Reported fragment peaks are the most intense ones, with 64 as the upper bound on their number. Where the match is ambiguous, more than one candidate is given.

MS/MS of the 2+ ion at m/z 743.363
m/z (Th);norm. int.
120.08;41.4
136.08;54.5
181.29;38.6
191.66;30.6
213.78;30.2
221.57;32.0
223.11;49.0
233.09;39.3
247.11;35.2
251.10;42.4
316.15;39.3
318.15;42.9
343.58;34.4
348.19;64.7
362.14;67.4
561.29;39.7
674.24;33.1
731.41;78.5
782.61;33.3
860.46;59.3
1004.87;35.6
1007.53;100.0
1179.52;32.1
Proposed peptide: YSEVFEGINVNSK
Reliability: secure, 99%
Mods: none
Explained intensity: 64%
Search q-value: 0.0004
Neutral mass: 1484.711 Da
Fragment assignments: 348.19 (y3), 561.29 (y5), 731.41 (y7), 860.46 (y8), 1007.53 (y9), 251.10 (b2), 233.09 (b2-H2O), 362.14 (b3-H2O), 223.11 (a2), 316.15 (internal SEV), 120.08 (imm. F), 136.08 (imm. Y)

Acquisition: Sampled organism(s): Arabidopsis thaliana. Proteins were proteolysed with trypsin. Spectra were recorded on Orbitrap Exploris 480 using HCD fragmentation.